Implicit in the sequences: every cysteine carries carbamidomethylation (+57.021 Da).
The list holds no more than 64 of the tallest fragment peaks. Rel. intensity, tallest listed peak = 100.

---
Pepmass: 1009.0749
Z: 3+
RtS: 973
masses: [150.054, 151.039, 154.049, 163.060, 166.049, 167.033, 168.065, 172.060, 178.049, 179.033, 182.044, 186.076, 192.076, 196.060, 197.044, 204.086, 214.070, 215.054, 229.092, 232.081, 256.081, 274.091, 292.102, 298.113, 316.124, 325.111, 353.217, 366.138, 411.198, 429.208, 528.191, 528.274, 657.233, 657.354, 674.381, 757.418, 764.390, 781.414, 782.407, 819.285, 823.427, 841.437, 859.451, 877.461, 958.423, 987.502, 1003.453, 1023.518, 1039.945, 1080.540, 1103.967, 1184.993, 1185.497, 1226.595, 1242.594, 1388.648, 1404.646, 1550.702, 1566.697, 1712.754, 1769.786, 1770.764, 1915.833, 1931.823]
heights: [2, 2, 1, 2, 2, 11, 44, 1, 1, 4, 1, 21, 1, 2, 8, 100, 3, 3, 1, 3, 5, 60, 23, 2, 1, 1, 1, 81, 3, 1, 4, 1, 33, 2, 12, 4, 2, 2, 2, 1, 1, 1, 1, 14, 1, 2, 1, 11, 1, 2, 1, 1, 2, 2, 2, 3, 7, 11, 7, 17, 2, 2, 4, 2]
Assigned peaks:
168.065: oxonium HexNAc-2H2O
186.076: oxonium HexNAc-H2O
204.086: oxonium HexNAc
229.092: b3
274.091: oxonium NeuAc-H2O
292.102: oxonium NeuAc
366.138: oxonium HexHexNAc
411.198: b5-H2O
429.208: b5
528.191: oxonium Hex2HexNAc
528.274: b6
657.233: oxonium HexHexNAcNeuAc
674.381: Y0
877.461: Y1
1023.518: Y1+Fuc
1080.540: Y2
1226.595: Y2+Fuc
1242.594: Y3
1404.646: Y4
1566.697: Y5
Candidate peptides:
- GGN[Glycan:HexNAc4Hex5Fuc1NeuAc2]LSVK, probability 90%
Elemental formula: C118H197N15O75
Calculated mass: 3024.2062 Da
Error: -1.1 ppm
Intensity explained: 78%
Backbone bonds with an ion: 3 of 6
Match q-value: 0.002
Neutral mass: 3024.203 Da
Order not shown by the fragments: G1-N3, L4-S5

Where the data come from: Enzyme: trypsin. Fragmented using HCD.